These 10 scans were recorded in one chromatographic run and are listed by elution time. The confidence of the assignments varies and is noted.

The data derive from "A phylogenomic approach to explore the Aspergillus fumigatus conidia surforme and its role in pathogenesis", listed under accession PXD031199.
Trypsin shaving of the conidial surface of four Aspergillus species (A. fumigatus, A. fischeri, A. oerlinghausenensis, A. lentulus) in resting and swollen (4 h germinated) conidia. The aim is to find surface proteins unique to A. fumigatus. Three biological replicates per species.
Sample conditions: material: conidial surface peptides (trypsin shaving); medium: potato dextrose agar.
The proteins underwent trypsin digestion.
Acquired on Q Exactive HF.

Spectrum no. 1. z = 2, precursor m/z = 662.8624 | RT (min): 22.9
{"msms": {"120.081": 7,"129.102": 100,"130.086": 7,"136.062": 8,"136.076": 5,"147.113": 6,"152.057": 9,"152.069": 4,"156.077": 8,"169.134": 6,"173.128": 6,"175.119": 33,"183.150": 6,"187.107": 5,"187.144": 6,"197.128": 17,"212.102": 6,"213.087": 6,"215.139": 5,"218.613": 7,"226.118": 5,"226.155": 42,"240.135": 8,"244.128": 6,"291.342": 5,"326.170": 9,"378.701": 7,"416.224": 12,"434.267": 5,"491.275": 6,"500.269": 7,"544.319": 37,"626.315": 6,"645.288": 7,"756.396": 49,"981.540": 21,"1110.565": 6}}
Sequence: none found

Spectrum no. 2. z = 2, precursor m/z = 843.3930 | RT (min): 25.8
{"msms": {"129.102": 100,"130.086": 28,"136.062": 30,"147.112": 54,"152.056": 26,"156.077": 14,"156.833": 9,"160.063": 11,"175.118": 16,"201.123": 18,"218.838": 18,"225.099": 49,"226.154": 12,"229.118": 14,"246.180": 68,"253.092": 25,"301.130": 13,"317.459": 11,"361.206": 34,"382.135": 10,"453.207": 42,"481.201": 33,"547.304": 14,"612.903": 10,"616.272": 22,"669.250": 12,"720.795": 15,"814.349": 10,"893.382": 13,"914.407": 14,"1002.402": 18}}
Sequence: unknown

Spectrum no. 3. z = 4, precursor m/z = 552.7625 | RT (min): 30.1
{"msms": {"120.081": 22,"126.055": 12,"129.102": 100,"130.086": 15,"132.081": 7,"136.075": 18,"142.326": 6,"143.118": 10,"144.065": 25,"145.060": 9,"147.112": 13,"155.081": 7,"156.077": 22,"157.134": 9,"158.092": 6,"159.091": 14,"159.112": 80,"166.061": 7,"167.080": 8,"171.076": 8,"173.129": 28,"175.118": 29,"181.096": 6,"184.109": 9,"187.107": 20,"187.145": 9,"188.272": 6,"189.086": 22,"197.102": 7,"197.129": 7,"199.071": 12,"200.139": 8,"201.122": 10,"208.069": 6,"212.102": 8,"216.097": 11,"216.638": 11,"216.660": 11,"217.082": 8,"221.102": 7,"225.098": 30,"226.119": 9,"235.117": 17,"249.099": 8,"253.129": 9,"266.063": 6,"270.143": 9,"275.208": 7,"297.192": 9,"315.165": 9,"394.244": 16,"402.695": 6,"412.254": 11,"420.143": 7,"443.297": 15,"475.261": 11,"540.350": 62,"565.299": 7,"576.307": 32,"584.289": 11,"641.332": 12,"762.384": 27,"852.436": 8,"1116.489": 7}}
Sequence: unidentified

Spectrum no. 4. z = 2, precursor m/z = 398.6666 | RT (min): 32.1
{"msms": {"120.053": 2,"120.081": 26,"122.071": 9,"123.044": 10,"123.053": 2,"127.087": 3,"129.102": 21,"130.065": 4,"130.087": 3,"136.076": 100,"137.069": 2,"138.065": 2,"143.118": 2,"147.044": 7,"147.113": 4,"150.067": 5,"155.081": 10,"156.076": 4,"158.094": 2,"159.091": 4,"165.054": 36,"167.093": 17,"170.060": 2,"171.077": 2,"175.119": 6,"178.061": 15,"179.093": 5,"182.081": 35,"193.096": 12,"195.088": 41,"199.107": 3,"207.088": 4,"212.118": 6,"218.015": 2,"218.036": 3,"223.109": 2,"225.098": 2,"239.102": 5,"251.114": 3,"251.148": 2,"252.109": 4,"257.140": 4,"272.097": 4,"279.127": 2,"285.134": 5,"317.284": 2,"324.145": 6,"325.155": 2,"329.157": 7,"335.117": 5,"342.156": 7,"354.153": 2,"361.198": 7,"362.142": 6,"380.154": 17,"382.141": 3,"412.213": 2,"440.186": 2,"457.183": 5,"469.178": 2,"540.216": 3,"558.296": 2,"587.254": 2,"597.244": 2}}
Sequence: not identified

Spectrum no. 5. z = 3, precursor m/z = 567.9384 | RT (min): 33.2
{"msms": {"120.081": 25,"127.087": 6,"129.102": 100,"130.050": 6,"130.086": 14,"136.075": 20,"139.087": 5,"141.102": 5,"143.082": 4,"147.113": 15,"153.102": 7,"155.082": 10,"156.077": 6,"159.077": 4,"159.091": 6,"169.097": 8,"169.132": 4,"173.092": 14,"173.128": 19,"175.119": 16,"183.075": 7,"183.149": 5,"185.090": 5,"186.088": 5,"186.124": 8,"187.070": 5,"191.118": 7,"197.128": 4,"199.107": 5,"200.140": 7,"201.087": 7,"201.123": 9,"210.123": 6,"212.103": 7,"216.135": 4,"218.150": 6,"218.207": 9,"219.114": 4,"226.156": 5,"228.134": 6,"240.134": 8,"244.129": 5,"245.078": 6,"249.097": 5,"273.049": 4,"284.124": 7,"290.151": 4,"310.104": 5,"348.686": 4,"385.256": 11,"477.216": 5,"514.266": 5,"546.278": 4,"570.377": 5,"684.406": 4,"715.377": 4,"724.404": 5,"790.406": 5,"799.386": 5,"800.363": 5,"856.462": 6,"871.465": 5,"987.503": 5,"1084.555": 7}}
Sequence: EATANMPMGDNGKPIR, 98%
Annotated peaks: 175.119 (y1+); 173.092 (a2+); 385.256 (y3+); 183.075 (b2-H2O+); 284.124 (b3-H2O+); 1084.555 (y10+); 201.087 (b2+); 856.462 (y8+); 987.503 (y9+); 570.377 (y5+)

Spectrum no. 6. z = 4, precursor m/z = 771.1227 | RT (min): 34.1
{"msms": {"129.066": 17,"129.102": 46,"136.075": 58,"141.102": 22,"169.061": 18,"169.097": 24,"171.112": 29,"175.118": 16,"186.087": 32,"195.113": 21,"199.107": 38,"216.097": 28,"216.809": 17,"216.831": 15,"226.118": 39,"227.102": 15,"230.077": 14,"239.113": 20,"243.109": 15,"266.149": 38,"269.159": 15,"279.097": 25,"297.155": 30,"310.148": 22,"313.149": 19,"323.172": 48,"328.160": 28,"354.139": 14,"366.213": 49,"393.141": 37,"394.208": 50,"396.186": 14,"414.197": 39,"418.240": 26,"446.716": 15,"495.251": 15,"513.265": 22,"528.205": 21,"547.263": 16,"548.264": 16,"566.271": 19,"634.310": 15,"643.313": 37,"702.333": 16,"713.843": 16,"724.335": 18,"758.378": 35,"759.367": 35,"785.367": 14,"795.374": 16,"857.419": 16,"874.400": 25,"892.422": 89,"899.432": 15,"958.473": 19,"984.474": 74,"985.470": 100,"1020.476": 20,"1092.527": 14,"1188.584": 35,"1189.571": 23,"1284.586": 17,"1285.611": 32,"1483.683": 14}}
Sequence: unidentified

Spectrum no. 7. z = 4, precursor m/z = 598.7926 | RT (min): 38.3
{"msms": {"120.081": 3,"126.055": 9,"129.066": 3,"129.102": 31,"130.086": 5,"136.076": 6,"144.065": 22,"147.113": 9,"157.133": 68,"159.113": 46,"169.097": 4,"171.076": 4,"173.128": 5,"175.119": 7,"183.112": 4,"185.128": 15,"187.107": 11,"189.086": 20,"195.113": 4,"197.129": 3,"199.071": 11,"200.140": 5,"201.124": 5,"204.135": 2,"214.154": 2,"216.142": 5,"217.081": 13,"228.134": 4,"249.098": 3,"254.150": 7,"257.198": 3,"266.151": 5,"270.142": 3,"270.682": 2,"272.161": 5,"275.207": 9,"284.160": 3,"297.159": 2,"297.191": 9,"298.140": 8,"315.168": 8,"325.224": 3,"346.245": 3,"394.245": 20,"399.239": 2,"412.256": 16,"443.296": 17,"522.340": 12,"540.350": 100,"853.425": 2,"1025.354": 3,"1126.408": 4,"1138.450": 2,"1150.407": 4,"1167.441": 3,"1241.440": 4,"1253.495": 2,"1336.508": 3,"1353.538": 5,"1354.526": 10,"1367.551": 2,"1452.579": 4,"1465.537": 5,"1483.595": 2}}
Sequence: no reliable match

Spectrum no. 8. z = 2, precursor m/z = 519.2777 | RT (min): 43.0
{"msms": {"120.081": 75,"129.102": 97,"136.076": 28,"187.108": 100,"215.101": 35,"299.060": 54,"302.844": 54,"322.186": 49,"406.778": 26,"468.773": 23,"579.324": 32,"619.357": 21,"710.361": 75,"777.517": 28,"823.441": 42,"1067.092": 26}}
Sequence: DVIMKEFR, 85%
Annotated peaks: 187.108 (a2+); 710.361 (y5+); 120.081 (F immonium); 322.186 (y2+); 823.441 (y6+); 215.101 (b2+); 579.324 (y4+)

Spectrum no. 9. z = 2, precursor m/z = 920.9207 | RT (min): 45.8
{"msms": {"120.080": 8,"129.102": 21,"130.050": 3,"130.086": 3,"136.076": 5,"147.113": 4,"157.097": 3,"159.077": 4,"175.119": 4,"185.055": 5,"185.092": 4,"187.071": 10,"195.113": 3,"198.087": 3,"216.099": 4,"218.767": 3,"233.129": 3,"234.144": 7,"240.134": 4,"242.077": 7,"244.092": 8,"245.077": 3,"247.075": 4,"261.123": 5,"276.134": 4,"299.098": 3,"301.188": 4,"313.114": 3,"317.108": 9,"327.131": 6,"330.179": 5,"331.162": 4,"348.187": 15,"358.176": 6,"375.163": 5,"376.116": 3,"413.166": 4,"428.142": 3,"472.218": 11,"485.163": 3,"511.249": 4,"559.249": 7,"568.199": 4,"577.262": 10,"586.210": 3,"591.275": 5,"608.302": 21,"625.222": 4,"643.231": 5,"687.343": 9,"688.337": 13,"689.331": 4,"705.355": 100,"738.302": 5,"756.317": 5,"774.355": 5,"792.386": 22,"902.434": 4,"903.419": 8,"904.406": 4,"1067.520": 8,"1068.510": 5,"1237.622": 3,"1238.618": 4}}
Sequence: no peptide assigned

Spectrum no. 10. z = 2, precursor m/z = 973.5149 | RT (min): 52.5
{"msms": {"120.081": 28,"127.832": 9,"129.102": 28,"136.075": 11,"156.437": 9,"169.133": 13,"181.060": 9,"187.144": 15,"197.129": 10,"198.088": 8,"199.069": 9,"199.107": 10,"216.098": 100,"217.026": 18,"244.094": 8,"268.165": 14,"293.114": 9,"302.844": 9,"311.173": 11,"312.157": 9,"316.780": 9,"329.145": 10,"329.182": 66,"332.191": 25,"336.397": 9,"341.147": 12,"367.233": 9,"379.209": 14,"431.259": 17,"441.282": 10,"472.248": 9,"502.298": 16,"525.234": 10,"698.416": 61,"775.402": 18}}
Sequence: SQLVFGTEAESVPVAVGQK, 90%
Annotated peaks: 216.098 (b2+); 329.182 (b3+); 698.416 (y7+); 129.102 (y1-H2O+); 120.081 (F immonium); 332.191 (y3+); 431.259 (y4+); 502.298 (y5+); 268.165 (int PVA); 169.133 (int VP-CO); 311.173 (b3-H2O+); 197.129 (int VP); 312.157 (b3-NH3+); 367.233 (int VPVA); 199.069 (b2-NH3+); 198.088 (b2-H2O+)